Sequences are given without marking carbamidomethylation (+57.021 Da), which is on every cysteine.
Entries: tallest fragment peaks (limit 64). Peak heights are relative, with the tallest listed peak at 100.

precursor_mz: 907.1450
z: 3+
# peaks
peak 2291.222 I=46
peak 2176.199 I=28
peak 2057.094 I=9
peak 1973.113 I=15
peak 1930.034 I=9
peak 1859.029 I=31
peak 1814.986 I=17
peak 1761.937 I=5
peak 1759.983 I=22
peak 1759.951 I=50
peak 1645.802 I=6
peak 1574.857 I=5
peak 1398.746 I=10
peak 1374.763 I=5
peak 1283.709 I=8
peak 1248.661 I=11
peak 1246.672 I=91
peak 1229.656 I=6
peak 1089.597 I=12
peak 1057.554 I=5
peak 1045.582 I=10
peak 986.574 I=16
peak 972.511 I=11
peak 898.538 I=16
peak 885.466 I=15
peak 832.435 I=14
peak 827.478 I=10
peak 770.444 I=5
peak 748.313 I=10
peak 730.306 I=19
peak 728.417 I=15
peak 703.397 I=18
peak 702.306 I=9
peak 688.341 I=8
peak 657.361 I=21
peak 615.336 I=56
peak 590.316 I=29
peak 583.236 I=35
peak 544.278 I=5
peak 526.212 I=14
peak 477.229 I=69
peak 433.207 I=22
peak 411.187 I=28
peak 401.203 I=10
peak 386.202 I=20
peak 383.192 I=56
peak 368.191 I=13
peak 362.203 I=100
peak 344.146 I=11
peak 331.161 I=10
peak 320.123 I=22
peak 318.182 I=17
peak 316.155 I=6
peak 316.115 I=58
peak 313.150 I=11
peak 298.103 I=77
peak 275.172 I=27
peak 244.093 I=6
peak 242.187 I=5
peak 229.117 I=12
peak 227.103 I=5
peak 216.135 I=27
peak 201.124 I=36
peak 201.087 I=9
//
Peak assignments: 201.09: b2 | 201.12: internal SL | 216.14: internal SK | 229.12: internal DI | 242.19: internal LK | 275.17: y2 | 298.10: b3-H2O | 313.15: internal N(deam)SK-H2O | 316.12: b3 | 318.18: internal GFL | 320.12: internal DGF | 331.16: internal N(deam)SK | 344.15: internal DID | 362.20: y3 | 411.19: b4-H2O | 433.21: internal IDGF | 477.23: y4 | 526.21: b5-H2O | 544.28: internal PAFVE | 583.24: b6-H2O | 590.32: y5 | 657.36: internal PAFVEI | 703.40: y6 | 730.31: b7-H2O | 748.31: b7 | 832.44: y7 | 1229.66: y11-NH3 | 1246.67: y11 | 1374.76: y12 | 1574.86: y14 | 1759.95: y17 | 1859.03: y18 | 2176.20: y21 | 2291.22: y22
Candidates:
1. EADIDGFLVGGASLKPAFVEIIN(deam)SKQ	0.99
Mods: deamidation on N23
Calculated monoisotopic mass: 2718.4116 Da
Precursor mass error: +0.6 ppm
Bonds covered: 16 of 25
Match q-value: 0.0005
Taxon: Verticillium dahliae
Precursor neutral mass: 2718.413 Da
Stretches of unproven order: E1-A2, G6-F7, G10-A12, S13-L14, P16-V19, K25-Q26

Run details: The specimen is from Verticillium dahliae JR2. Proteins were cut into peptides with trypsin. Spectrometer: Q Exactive HF. The software merged each recognised isotope cluster into one peak at charge 1.